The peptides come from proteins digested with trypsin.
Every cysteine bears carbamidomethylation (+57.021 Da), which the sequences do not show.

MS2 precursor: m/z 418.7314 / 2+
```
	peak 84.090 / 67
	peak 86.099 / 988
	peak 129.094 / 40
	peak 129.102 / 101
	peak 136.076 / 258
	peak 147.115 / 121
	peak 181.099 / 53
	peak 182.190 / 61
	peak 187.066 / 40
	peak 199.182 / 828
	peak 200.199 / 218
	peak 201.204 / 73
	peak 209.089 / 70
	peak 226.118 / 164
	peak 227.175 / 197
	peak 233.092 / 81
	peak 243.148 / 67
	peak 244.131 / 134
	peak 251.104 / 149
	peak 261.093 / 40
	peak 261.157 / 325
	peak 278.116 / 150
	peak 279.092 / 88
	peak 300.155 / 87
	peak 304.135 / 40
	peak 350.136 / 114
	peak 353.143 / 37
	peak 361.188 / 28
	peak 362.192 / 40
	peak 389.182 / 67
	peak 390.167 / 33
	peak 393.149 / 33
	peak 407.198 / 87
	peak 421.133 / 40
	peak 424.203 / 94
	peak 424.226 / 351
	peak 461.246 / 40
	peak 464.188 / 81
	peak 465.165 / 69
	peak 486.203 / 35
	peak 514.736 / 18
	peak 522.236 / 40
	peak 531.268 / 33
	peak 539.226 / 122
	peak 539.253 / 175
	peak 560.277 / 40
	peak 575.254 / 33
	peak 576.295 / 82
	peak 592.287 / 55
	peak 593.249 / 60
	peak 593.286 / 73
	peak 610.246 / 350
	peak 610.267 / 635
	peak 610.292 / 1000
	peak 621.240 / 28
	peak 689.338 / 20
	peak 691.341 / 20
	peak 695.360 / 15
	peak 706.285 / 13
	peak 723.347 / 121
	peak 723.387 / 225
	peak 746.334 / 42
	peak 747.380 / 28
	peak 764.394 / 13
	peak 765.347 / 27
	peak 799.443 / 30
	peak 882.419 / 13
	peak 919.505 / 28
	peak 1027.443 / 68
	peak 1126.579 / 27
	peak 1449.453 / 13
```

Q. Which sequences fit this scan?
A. LIADYNK (99%)

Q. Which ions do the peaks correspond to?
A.
| m/z | ion |
|---|---|
| 147.115 | y(1) |
| 261.157 | y(2) |
| 424.226 | y(3) |
| 539.253 | y(4) |
| 610.292 | y(5) |
| 723.387 | y(6) |
| 362.192 | y(6)²⁺ |
| 227.175 | b(2) |
| 129.102 | y(1)-H2O |
| 243.148 | y(2)-H2O |
| 244.131 | y(2)-NH3 |
| 407.198 | y(3)-NH3 |
| 522.236 | y(4)-NH3 |
| 592.287 | y(5)-H2O |
| 199.182 | a(2) |
| 278.116 | YN internal |
| 300.155 | IAD internal |
| 350.136 | ADY internal |
| 393.149 | DYN internal |
| 464.188 | ADYN internal |
| 86.099 | immonium L/I |
| 136.076 | immonium Y |

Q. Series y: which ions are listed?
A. y1, y2, y3, y4, y5 and y6.

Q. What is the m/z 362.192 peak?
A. The m/z 362.192 peak is y(6)²⁺, meaning the last 6 residues (IADYNK), charge 2+.